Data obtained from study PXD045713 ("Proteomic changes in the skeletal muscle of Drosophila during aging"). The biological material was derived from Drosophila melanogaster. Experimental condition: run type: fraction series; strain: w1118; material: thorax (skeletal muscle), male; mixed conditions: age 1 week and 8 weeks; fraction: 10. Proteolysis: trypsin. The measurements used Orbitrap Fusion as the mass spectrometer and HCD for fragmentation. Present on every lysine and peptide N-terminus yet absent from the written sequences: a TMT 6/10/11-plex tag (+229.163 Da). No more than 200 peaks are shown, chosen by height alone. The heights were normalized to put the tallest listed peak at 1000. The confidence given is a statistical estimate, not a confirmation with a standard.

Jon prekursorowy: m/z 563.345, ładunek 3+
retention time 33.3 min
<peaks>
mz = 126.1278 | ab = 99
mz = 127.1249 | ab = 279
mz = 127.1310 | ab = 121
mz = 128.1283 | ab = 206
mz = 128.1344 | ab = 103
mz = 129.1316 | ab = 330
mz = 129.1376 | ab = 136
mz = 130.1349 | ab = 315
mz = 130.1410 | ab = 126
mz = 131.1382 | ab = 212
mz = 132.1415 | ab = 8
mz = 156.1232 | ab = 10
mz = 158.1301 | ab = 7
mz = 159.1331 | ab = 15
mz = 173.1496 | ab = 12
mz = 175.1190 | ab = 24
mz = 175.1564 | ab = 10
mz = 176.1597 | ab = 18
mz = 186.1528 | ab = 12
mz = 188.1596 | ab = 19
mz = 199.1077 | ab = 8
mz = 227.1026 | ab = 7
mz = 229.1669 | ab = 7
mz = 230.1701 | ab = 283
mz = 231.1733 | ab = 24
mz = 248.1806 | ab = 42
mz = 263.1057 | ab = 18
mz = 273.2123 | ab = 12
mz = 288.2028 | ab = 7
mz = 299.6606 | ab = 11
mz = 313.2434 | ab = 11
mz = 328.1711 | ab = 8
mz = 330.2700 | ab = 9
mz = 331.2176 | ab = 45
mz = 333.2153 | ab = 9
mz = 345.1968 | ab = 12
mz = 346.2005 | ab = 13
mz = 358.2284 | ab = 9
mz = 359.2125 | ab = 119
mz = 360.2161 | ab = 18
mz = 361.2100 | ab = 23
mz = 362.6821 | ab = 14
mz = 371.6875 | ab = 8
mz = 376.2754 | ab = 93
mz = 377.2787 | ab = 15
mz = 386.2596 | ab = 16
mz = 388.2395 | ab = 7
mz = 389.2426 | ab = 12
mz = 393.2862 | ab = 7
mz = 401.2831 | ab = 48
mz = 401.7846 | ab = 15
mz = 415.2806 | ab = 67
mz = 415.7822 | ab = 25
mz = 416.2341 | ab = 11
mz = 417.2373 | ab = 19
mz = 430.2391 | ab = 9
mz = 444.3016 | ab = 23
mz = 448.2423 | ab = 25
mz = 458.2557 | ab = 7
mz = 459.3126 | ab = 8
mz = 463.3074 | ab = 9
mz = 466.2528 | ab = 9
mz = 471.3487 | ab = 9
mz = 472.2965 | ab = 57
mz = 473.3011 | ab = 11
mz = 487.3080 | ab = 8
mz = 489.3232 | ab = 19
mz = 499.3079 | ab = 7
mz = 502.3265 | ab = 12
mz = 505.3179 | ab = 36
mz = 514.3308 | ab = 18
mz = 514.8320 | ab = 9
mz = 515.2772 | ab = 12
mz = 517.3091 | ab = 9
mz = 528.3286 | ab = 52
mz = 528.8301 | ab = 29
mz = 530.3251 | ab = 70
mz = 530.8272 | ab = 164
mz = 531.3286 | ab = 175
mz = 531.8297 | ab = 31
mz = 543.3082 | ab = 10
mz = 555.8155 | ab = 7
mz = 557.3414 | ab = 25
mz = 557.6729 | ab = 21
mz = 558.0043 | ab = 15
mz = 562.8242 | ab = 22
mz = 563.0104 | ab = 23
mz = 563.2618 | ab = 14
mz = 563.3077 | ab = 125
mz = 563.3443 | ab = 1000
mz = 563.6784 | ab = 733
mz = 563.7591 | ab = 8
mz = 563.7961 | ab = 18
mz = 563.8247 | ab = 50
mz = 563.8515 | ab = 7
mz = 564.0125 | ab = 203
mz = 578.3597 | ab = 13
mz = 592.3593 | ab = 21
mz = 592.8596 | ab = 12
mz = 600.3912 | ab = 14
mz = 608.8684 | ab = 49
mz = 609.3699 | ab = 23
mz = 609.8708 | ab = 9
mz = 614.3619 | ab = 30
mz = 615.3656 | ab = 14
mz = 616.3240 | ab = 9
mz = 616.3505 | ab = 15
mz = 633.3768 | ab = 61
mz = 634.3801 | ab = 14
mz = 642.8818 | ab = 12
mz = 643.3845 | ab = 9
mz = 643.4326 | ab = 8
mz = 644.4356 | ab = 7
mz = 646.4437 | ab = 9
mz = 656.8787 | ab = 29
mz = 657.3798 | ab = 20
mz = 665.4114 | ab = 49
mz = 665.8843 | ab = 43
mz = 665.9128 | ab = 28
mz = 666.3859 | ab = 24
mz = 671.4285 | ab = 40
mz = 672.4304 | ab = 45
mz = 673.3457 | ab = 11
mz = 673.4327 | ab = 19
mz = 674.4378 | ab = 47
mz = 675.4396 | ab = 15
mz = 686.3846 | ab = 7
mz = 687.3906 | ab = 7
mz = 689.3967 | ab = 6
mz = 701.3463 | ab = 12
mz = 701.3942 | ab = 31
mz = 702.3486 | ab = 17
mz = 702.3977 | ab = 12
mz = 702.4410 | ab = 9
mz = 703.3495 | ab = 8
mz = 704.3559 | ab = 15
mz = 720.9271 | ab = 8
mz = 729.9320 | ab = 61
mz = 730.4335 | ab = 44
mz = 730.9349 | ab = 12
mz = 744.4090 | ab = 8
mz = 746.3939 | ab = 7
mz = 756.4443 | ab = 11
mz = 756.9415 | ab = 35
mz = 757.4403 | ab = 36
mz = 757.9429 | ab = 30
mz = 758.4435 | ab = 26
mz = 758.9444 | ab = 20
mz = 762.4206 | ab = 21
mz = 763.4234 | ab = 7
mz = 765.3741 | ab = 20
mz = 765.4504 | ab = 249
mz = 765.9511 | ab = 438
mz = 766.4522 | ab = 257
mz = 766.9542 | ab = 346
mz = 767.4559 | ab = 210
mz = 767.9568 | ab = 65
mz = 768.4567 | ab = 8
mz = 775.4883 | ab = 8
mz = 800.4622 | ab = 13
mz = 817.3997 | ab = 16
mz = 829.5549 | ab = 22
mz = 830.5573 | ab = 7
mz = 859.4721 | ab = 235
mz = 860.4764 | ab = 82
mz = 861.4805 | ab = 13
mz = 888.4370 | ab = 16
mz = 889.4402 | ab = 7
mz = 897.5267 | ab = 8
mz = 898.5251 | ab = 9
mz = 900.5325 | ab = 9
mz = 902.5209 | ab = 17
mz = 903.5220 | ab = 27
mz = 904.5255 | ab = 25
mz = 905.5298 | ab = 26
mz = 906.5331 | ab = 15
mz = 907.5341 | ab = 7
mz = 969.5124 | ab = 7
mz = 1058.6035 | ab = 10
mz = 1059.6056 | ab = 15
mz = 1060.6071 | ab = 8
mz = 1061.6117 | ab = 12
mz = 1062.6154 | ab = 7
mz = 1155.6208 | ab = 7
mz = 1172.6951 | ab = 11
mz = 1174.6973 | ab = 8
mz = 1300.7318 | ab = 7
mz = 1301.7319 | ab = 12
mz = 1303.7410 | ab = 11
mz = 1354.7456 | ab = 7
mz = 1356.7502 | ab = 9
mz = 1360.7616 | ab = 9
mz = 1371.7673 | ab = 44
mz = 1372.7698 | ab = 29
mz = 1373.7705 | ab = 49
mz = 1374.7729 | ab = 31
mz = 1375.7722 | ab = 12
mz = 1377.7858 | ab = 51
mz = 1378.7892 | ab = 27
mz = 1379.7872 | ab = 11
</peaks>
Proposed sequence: EIKPEQEK
Confidence: 99%
Close rivals: n/a
Elemental formula: C67[13C]12H133N14[15N]3O22; Theoretical neutral mass: 1687.0125 Da; Share of listed intensity explained: 54%; Protein match: Integrin alpha-PS3 (scb, O44386); Residues: 523-530; Organism: Drosophila melanogaster; Neutral mass: 1687.013 Da
Peak assignments: reporter ion 126.1278; reporter ion 127.1249; reporter ion 127.1310; reporter ion 128.1283; reporter ion 128.1344; reporter ion 129.1316; reporter ion 129.1376; reporter ion 130.1349; reporter ion 130.1410; reporter ion 131.1382; reporter ion+i 132.1415; whole tag 230.1701; whole tag+i 231.1733; a1 331.2176; b1 359.2125; b1+i 360.2161; y1 376.2754; y1+i 377.2787; b3^2 415.2806; b3^2+i 415.7822; y5^2 430.2391; a2 444.3016; b2 472.2965; b2+i 473.3011; y2-H2O 487.3080; y2 505.3179; b5^2 528.3286; b5^2+i 528.8301; precursor-H2O^3 557.3414; precursor-H2O^3+i 557.6729; precursor-H2O^3+2i 558.0043; precursor^3 563.3443; precursor^3+i 563.6784; b6^2 592.3593; b6^2+i 592.8596; y6^2 608.8684; y6^2+i 609.3699; y6^2+2i 609.8708; y3-H2O 615.3656; y3-NH3 616.3505; y3 633.3768; y3+i 634.3801; b7^2 656.8787; b7^2+i 657.3798; y7^2 665.4114; y7^2+i 665.9128; y4-H2O 744.4090; y4 762.4206; y4+i 763.4234; b3 829.5549; b3+i 830.5573; y5 859.4721; y5+i 860.4764; y5+2i 861.4805